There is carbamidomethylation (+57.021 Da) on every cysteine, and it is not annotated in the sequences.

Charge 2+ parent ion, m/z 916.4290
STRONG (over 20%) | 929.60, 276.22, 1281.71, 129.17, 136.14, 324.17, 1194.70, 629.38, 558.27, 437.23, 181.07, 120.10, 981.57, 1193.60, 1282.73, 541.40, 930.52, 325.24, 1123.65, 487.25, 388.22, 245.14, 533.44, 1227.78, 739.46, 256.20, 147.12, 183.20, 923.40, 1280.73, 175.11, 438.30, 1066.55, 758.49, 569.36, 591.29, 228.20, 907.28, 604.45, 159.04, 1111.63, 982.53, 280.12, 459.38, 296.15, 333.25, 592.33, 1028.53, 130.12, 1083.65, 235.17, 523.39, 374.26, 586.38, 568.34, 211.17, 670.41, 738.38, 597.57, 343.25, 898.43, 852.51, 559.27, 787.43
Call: YCINSASIDFQSIGEK
Match confidence: 0.99
Other possibilities: none
Modified residues: only the fixed ones | Calculated monoisotopic mass: 1830.8458 Da | Precursor mass error: -1.3 ppm | Bonds covered: 10 of 15 | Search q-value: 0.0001 | Measured neutral mass: 1830.843 Da
Marked peaks:
120.10: immonium F
129.17: y1-H2O
147.12: y1
276.22: y2
296.15: a2
324.17: b2
333.25: y3
437.23: b3
523.39: a4
533.44: y5
923.40: y8
1123.65: y10
1194.70: y11
1281.71: y12
1282.73: y12 isotope

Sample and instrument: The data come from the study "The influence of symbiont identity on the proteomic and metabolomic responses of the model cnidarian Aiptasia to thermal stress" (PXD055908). The sample derives from Exaiptasia diaphana. Sample details: material: host tissue fraction (symbionts removed). The proteins underwent trypsin digestion. Acquisition: HCD on Orbitrap Fusion Lumos. MS2 resolution: low (0.5 m/z tolerance).